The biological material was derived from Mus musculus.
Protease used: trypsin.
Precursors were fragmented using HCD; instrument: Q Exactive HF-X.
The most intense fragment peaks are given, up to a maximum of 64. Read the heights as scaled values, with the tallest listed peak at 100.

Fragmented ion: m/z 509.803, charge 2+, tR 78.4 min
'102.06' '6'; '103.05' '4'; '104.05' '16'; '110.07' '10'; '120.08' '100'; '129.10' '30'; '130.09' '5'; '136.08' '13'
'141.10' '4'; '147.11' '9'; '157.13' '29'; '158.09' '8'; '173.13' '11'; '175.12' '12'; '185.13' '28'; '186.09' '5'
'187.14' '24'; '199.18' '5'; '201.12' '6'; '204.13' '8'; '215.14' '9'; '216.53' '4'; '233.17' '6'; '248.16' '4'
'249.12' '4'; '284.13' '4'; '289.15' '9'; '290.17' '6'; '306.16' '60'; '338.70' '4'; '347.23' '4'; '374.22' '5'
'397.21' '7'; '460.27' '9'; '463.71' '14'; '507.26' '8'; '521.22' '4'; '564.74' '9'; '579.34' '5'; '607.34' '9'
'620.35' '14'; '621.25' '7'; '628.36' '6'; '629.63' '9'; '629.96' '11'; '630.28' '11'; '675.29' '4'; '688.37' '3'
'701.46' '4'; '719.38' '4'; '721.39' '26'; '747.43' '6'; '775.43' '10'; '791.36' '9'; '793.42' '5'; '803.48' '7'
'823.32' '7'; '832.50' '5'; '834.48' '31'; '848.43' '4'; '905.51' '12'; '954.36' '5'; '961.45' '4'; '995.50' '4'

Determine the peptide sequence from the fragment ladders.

The precursor is at m/z 509.803, its charge is 2+, and its neutral mass is 1017.591 Da.

From the C-terminus, the y series, with water plus one proton (19.018) as its origin:
y1 147.11: +128.09 = K
y2 248.16: +101.05 = T
y3 347.23: +99.07 = V
y4 507.26: +160.03 = C(+57.02)
y5 620.35: +113.09 = L/I
y6 721.39: +101.04 = T
y7 834.48: +113.09 = L/I
y8 905.51: +71.03 = A
Mass difference, last y ion to MH+: 113.09 = L/I

LALTLC[+57.0215]VTK is the matched peptide, and its calculated mass is 1017.589 Da. The steps do not tell L from I, so the letters chosen there are not shown by the ladders.

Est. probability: 99%
Assigned peaks: 129.10 -> y_1-H2O; 130.09 -> y_1-NH3; 147.11 -> y_1; 157.13 -> a_2; 185.13 -> b_2; 248.16 -> y_2; 347.23 -> y_3; 507.26 -> y_4; 620.35 -> y_5; 721.39 -> y_6; 834.48 -> y_7; 905.51 -> y_8